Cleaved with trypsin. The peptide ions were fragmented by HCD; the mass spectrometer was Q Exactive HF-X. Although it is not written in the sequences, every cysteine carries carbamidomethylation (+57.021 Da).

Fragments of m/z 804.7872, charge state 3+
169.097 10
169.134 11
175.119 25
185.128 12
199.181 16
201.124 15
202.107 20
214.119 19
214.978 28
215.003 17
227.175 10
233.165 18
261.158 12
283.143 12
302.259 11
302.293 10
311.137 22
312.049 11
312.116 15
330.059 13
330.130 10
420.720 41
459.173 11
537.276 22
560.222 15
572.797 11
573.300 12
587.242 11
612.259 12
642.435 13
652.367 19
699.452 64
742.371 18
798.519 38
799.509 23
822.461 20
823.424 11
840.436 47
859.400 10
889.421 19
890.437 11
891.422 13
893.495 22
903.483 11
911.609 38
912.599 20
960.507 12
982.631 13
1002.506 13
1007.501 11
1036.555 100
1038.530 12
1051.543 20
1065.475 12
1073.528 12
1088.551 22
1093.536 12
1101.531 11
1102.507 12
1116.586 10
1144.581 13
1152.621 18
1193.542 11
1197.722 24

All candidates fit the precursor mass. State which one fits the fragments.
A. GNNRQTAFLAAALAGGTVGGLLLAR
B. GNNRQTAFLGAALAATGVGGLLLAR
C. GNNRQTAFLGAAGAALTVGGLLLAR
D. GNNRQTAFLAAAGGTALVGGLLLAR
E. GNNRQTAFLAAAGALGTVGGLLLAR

GNNRQTAFLAAAGGTALVGGLLLAR, option D. b and y ions matched: 12 for A, 7 for B, 7 for C, 14 for D and 12 for E.

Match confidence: 99%
What each peak is:
175.119,y1
642.435,y6
699.452,y7
798.519,y8
911.609,y9
982.631,y10
1197.722,y13
742.371,b7
889.421,b8
1002.506,b9
1073.528,b10
537.276,b10²⁺
1144.581,b11
572.797,b11²⁺
1116.586,a11
214.119,int(AAA)
573.300,b11²⁺ M+1